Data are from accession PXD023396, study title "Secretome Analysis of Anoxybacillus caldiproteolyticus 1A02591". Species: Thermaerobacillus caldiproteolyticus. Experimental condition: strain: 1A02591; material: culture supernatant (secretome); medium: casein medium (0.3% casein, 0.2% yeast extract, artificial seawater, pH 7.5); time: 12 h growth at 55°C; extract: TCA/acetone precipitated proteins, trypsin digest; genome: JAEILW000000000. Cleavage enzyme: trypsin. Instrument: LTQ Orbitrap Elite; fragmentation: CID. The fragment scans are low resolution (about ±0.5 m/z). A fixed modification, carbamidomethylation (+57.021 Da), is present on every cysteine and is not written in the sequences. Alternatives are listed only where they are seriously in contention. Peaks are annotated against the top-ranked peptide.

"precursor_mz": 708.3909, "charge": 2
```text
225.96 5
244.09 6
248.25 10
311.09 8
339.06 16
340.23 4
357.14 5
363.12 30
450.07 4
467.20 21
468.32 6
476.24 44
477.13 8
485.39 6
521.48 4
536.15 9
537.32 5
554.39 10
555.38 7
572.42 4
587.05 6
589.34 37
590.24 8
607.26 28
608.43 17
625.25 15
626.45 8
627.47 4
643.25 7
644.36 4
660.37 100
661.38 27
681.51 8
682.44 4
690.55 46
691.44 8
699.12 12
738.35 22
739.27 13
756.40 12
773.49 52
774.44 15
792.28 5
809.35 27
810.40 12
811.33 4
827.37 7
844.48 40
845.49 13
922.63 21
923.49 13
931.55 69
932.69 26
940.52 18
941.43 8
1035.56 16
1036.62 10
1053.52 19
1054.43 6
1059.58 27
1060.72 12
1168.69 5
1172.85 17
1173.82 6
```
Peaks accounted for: 248.25 -> y2; 363.12 -> y3; 476.24 -> y4; 589.34 -> y5; 660.37 -> y6; 773.49 -> y7; 844.48 -> y8; 931.55 -> y9; 1059.58 -> y10; 587.05 -> y11++; 244.09 -> b2; 357.14 -> b3; 643.25 -> b6; 756.40 -> b7; 827.37 -> b8; 940.52 -> b9; 1053.52 -> b10; 1168.69 -> b11; 225.96 -> b2-H2O; 339.06 -> b3-H2O; 467.20 -> b4-H2O; 554.39 -> b5-H2O; 625.25 -> b6-H2O; 738.35 -> b7-H2O; 809.35 -> b8-H2O; 1035.56 -> b10-H2O; 477.13 -> y4 isotope; 590.24 -> y5 isotope; 661.38 -> y6 isotope; 739.27 -> b7-H2O isotope; 774.44 -> y7 isotope; 845.49 -> y8 isotope; 932.69 -> y9 isotope; 941.43 -> b9 isotope; 1036.62 -> b10-H2O isotope; 1054.43 -> b10 isotope; 1060.72 -> y10 isotope
Peptide: ENLQSAIALIDTK
Certainty: 0.99
Competing matches: none in contention
Chemical formula: C61H106N16O22; Calculated monoisotopic mass: 1414.7668 Da; Explained intensity: 74%; Bond coverage: 10 of 12; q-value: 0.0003; Precursor neutral mass: 1414.767 Da